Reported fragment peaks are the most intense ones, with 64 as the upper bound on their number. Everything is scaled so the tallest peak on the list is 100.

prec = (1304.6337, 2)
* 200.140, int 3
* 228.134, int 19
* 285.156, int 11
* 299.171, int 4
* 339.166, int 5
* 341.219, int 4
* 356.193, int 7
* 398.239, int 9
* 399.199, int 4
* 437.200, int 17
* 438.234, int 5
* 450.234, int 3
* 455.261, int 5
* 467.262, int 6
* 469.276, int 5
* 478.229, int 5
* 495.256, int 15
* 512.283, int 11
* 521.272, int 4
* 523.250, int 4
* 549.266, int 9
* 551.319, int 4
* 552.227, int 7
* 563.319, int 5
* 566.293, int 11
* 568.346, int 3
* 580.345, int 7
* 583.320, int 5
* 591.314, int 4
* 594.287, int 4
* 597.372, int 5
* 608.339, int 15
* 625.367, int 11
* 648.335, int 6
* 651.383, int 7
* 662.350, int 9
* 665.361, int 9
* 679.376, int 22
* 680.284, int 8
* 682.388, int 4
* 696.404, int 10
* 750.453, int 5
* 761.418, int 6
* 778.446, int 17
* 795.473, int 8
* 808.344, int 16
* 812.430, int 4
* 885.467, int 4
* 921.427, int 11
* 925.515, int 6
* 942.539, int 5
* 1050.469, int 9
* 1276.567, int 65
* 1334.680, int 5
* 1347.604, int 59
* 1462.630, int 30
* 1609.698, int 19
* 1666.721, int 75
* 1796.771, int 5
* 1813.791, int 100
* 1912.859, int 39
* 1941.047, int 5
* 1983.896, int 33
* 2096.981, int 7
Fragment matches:
y3	437.20
y4	552.23
y5	680.28
y6	808.34
y7	921.43
y8	1050.47
y10	1276.57
y11	1347.60
y12	1462.63
y13	1609.70
y14	1666.72
y15	1813.79
y16	1912.86
y17	1983.90
y18	2096.98
b2	228.13
b3	341.22
b4	398.24
b5	512.28
b6	625.37
b7	696.40
b8	795.47
b9	942.54
y15-NH3	1796.77
b5-NH3	495.26
b6-NH3	608.34
b7-NH3	679.38
b8-NH3	778.45
b9-NH3	925.52
a2	200.14
a6	597.37
internal NIG	285.16
internal NLA	299.17
internal GNLA	356.19
internal NIGN	399.20
Best match: LNIGNLAVFGFDAPEEIQQDMMR 0.99
Elemental formula: C114H178N30O36S2
Theoretical neutral mass: 2607.2461 Da
Precursor error: +2.6 ppm
Share of listed intensity explained: 82%
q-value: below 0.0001
Source protein: alanine transaminase (H16_A2267, Q0K9F7)
Location: 38-60
Protein's organism: Cupriavidus necator
Neutral mass: 2607.253 Da
Residues the ladder does not order: L1-N2, P14-E15, M21-R23

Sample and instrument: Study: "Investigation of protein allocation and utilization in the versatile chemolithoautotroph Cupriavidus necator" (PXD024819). Source organism: Cupriavidus necator H16. Experimental condition: strain: H16 (DSM 428); genome: GCA_000009285.2; material: whole cells; setting: chemostat steady state; medium: minimal medium, ammonium limitation (fructose carbon source); dilution rate: 0.20 per hour. Peptides were generated by digestion with trypsin. The fragmentation method was HCD, and the measurements were made on Q Exactive HF.